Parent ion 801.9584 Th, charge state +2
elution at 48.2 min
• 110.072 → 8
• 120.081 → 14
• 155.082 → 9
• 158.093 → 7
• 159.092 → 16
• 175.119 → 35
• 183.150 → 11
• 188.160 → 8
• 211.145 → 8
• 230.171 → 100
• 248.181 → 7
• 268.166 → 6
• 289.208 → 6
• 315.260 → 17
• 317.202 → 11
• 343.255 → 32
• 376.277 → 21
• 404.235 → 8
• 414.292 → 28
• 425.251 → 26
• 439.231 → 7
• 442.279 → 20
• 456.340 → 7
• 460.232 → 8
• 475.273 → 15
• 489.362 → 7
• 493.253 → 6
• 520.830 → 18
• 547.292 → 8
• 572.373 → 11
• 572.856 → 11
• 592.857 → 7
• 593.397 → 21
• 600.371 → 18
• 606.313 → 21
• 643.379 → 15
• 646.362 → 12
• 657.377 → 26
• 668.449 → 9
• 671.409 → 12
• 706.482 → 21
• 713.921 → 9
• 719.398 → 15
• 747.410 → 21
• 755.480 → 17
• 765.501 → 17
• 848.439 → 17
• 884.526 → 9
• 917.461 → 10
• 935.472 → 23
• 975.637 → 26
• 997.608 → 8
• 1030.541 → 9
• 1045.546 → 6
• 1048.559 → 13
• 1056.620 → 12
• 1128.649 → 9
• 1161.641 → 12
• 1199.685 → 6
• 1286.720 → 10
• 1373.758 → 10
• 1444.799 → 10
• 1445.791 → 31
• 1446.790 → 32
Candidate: (tmt)-SSAMLESLLPGIR
Posterior probability: 99%
Close rivals: none
Chemical formula: C67[13C]4H124N17[15N]O21S
Mass error: +0.5 ppm
Share of listed intensity explained: 43%
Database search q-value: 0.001
Source protein: Puromycin-sensitive aminopeptidase (NPEPPS, P55786)
Position in protein: 594-606
Protein's organism: Homo sapiens
Ions assigned:
158.093  y1-NH3
175.119  y1
230.171  whole tag
268.166  internal LPG
289.208  a1
317.202  b1
404.235  b2
425.251  y4-NH3
442.279  y4
475.273  b3
606.313  b4
668.449  y6
719.398  b5
755.480  y7
848.439  b6
884.526  y8
917.461  b7-H2O
935.472  b7
997.608  y9
1030.541  b8-H2O
1048.559  b8
1128.649  y10
1161.641  b9
1199.685  y11
1286.720  y12

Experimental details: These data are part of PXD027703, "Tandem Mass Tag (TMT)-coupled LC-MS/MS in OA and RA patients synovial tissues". The sample derives from Homo sapiens. The peptides result from digestion with trypsin. Peptides were fragmented with HCD and the spectra were recorded on Q Exactive.